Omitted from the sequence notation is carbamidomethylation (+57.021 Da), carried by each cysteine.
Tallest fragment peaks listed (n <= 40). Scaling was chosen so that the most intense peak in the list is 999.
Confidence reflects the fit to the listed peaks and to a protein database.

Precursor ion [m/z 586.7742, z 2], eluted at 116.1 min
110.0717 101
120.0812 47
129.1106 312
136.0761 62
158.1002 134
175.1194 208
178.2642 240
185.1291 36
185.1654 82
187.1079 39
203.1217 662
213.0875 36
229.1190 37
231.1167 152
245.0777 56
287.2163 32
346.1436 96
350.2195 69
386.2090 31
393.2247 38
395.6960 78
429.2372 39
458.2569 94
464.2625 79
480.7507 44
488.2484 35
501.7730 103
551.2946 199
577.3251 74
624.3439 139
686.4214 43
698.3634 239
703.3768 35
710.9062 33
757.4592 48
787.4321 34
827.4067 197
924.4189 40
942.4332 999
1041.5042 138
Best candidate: MVDEFSAFAR (0.99)
PTMs: none
Calculated monoisotopic mass: 1171.5332 Da
Precursor mass error: +0.6 ppm
Share of listed intensity explained: 61%
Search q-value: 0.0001
Protein match: histidine kinase (ntrY, Q2K8U9)
Protein positions: 565-574
Measured neutral mass: 1171.534 Da
Order not shown by the fragments: F8-A9
Identified fragments: 175.1194 is y1 | 393.2247 is y3 | 464.2625 is y4 | 551.2946 is y5 | 698.3634 is y6 | 827.4067 is y7 | 942.4332 is y8 | 1041.5042 is y9 | 231.1167 is b2 | 346.1436 is b3 | 924.4189 is y8-18 | 203.1217 is a2 | 245.0777 is int(DE) | 120.0812 is immonium F

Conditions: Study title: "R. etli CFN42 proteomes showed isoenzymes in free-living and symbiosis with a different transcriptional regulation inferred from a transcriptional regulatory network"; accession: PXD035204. Sample: Rhizobium etli CFN 42. Experimental condition: strain: CFN42; material: free-living cells; setting: free-living culture; time: 6 h growth; medium: minimal medium with ammonium chloride and succinate. The digestion used trypsin. Fragmentation by HCD; spectra measured on LTQ.